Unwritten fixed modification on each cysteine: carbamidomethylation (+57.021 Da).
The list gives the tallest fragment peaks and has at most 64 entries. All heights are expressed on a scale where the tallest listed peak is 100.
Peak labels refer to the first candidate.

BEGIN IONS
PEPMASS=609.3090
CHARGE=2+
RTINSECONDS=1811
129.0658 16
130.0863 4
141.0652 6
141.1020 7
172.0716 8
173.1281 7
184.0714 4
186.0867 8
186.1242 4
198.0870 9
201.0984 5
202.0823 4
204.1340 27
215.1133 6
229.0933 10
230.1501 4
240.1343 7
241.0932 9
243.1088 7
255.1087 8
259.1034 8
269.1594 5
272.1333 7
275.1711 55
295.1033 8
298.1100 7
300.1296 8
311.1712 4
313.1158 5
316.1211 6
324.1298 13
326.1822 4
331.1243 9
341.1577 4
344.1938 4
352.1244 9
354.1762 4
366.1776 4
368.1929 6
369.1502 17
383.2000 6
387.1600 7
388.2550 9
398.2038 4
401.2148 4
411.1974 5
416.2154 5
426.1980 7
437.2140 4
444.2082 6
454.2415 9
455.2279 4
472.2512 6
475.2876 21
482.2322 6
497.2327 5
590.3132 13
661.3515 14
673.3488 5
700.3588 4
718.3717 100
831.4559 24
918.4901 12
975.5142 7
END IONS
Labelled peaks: no ion series assigned
Peptide: none found
Measured neutral mass: 1216.603 Da

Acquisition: Species sampled: Cupriavidus metallidurans CH34. Sample details: medium: Tris-buffered mineral salt medium with sodium gluconate. Enzyme used for proteolysis: trypsin. Instrument: Orbitrap Exploris 480; fragmentation: HCD.